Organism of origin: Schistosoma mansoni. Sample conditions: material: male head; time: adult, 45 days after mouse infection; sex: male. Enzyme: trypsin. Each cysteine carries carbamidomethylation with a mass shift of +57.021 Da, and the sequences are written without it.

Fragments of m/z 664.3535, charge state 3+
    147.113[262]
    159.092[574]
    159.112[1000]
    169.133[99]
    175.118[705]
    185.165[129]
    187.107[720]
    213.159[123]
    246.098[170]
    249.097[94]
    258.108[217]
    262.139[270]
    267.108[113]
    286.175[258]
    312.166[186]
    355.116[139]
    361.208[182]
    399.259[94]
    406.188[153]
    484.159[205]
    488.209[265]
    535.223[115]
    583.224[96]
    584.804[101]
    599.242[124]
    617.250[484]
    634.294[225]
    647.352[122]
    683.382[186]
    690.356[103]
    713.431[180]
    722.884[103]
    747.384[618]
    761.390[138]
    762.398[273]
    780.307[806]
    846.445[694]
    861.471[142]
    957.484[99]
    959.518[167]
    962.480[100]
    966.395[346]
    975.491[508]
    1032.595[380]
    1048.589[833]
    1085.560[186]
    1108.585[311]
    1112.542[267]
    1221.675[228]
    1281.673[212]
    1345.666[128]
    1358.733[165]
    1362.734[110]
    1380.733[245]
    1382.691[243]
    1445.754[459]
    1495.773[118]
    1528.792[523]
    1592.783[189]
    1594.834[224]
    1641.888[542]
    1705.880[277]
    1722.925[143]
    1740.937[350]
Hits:
- SVVLM[Oxidation]SHLGRPDGHKVDK | 0.99
Modifications: oxidation on M5
Formula: C85H143N27O26S
Calculated monoisotopic mass: 1990.0418 Da
Cleavages seen: 11 of 17
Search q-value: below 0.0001
Protein: Phosphoglycerate kinase (PGK, P41759)
Protein positions: 56-73
Taxon: Schistosoma mansoni
Measured neutral mass: 1990.039 Da
Identified fragments: 147.113 y1, 262.139 y2, 361.208 y3, 683.382 y6, 1108.585 y10, 1221.675 y11, 1358.733 y12, 1445.754 y13, 1592.783 y14, 1705.880 y15, 187.107 b2, 286.175 b3, 399.259 b4, 1528.792 y14-CH4SO, 1641.888 y15-CH4SO, 1740.937 y16-CH4SO, 1032.595 b10-CH4SO, 159.112 a2